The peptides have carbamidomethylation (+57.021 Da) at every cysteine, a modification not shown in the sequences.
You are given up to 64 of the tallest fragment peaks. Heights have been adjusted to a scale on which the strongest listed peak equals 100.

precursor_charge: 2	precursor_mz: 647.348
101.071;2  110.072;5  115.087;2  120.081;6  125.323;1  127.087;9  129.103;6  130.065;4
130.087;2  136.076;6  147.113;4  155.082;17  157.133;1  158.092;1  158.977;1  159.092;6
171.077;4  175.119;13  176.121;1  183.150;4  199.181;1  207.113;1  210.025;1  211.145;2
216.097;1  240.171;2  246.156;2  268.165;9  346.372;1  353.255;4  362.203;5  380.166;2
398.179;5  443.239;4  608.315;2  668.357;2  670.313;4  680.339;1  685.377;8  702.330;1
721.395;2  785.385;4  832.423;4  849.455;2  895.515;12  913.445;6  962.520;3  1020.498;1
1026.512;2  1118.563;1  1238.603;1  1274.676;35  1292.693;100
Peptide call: GPLLQYM(+15.99)ISQK
How sure: 0.99
Share of listed intensity explained: 22% | Order not shown by the fragments: G1-P2, Y6-I8, S9-Q10
Fragment annotation:
y1: 147.113
y3: 362.203
y6: 785.385
y7: 913.445
b2: 155.082
b3: 268.165
y1-H2O: 129.103
y1-NH3: 130.087
a2: 127.087
a3: 240.171
Imm-Q: 101.071
Imm-Y: 136.076

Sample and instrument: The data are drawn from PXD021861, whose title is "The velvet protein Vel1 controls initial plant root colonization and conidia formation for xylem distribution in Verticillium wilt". Sample origin: Verticillium dahliae JR2. Sample details: strain: JR2; material: mycelium; medium: potato dextrose medium; time: 72 h growth; extract: GFP-Trap affinity pull-down. Proteolytic enzyme: trypsin. Note that the instrument was Q Exactive HF. Multiply charged fragments may be listed at their singly charged m/z, since the data were charge-deconvoluted.